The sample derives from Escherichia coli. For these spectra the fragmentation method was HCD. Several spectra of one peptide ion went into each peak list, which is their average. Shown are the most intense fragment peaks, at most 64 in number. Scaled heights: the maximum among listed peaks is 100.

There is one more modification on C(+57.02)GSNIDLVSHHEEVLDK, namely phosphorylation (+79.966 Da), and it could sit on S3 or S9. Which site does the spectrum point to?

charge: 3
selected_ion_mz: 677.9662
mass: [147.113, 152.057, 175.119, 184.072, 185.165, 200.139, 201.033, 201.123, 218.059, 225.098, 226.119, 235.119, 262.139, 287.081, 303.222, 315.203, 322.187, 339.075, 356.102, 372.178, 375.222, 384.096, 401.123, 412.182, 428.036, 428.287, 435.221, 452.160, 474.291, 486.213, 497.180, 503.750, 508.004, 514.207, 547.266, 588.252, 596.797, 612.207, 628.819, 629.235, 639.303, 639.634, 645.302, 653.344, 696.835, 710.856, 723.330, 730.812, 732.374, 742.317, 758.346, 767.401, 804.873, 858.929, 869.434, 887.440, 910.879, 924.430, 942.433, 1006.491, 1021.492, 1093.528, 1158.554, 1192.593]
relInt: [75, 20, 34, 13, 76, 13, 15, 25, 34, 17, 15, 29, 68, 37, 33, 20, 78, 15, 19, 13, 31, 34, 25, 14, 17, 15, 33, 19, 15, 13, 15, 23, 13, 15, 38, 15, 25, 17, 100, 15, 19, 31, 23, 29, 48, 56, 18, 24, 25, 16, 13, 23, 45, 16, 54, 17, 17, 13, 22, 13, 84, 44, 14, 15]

C(+57.02)GS(+79.97)NIDLVSHHEEVLDK, with S3 as the site. Localization to S3 is in line with y9++ at 547.266, y12++ at 710.856 and y9+ at 1093.528; localization to S9 is not.

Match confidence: very strong
Matched peaks: 147.113 = y1+, 218.059 = b2+, 225.098 = int. SH, 262.139 = y2+, 287.081 = b3-H3PO4+, 339.075 = int. GS(+79.97)N, 375.222 = y3+, 401.123 = b4-H3PO4+, 435.221 = y7++, 452.160 = int. GS(+79.97)NI, 474.291 = y4+, 503.750 = y8++, 514.207 = b5-H3PO4+, 547.266 = y9++, 596.797 = y10++, 629.235 = b6-H3PO4+, 645.302 = precursor-H3PO4+++, 653.344 = y11++, 710.856 = y12++, 730.812 = b13-H3PO4++, 732.374 = y6+, 742.317 = b7-H3PO4+, 767.401 = y13++, 858.929 = y15-H3PO4++, 869.434 = y7+, 887.440 = y16-H3PO4++, 1006.491 = y8+, 1093.528 = y9+, 1192.593 = y10+